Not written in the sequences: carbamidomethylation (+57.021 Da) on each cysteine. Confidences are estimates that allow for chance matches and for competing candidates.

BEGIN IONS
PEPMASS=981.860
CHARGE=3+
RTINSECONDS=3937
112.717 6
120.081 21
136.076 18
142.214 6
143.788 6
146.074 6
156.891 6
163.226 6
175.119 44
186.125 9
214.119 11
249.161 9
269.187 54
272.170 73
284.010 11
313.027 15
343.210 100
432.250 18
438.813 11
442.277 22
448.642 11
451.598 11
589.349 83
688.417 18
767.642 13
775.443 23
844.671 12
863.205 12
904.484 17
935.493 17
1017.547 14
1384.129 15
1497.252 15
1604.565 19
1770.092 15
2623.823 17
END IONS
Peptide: [+42.0106]-IIYFDQILVNVGNFFTLESVFVAPR - 90%
Mods: acetylation on the N-terminus
Formula: C142H211N31O37
Theoretical neutral mass: 2942.5582 Da
Taxon: Homo sapiens
Order taken from the database: I1-I2, F4-I7, L8-L17
Assignments: {"y1": 175.119, "y2": 272.170, "y3": 343.210, "y4": 442.277, "y5": 589.349, "y6": 688.417, "y7": 775.443, "y8": 904.484, "b2": 269.187, "b3": 432.250, "b7": 935.493, "int VN-CO": 186.125, "int VN": 214.119, "Imm-F": 120.081, "Imm-Y": 136.076}

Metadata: The biological material was derived from Homo sapiens. The protein sample was treated with trypsin for digestion. Precursor fragmentation: HCD.